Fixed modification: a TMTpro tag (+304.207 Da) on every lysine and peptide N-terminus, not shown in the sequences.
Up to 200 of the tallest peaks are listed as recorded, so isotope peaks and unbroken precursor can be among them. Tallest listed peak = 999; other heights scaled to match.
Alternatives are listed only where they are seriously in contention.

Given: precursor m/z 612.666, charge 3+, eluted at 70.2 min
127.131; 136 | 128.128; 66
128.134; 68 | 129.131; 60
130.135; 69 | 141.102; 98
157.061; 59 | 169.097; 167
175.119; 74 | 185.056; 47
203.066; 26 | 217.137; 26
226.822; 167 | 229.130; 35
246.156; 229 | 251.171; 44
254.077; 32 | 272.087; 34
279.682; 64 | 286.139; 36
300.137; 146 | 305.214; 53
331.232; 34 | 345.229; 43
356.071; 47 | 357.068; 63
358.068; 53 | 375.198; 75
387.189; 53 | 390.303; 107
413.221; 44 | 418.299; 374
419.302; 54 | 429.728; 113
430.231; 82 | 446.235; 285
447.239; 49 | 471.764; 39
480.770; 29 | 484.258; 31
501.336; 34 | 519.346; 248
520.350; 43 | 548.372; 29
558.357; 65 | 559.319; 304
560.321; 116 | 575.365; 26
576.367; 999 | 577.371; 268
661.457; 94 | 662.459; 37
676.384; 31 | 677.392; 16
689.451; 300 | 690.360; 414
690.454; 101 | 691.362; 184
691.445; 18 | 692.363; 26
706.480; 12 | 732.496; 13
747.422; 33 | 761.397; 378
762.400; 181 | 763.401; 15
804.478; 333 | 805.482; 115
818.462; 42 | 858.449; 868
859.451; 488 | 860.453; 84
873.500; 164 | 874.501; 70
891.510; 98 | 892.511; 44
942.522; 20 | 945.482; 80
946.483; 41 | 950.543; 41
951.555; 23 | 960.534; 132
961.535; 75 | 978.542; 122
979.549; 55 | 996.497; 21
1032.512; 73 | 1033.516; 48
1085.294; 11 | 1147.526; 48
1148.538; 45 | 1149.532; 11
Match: ITGIDSSPAMIAEAR
Estimated probability: 0.99
Runners-up: -
Chemical formula: C72[13C]7H135N19[15N]2O26S; Calculated monoisotopic mass: 1834.9783 Da; Backbone bonds with an ion: 14 of 14; Observed mass: 1834.976 Da; Order taken from the database: none
Assignments:
127.131 → reporter ion
128.128 → reporter ion
128.134 → reporter ion
129.131 → reporter ion
130.135 → reporter ion
141.102 → PA-CO internal
169.097 → PA internal
175.119 → y1
185.056 → DS-H2O internal
203.066 → DS internal
229.130 → y2-NH3
246.156 → y2
286.139 → GID internal
300.137 → PAM internal
305.214 → whole tag
375.198 → y3
387.189 → TGID internal
390.303 → a1
413.221 → PAMI internal
418.299 → b1
419.302 → b1 13C
429.728 → y8++
430.231 → y8++ 13C
446.235 → y4
447.239 → y4 13C
484.258 → PAMIA internal
501.336 → b2-H2O
519.346 → b2
520.350 → b2 13C
548.372 → a3
558.357 → b3-H2O
559.319 → y5
560.321 → y5 13C
576.367 → b3
577.371 → b3 13C
661.457 → a4
662.459 → a4 13C
689.451 → b4
690.360 → y6
690.454 → b4 13C
691.362 → y6 13C
692.363 → y6 13C2
761.397 → y7
762.400 → y7 13C
763.401 → y7 13C2
804.478 → b5
805.482 → b5 13C
858.449 → y8
859.451 → y8 13C
860.453 → y8 13C2
873.500 → b6-H2O
874.501 → b6-H2O 13C
891.510 → b6
892.511 → b6 13C
945.482 → y9
946.483 → y9 13C
950.543 → a7
951.555 → a7 13C
960.534 → b7-H2O
961.535 → b7-H2O 13C
978.542 → b7
979.549 → b7 13C
1032.512 → y10
1033.516 → y10 13C

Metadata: The proteins underwent trypsin digestion. Measured on Orbitrap Fusion Lumos.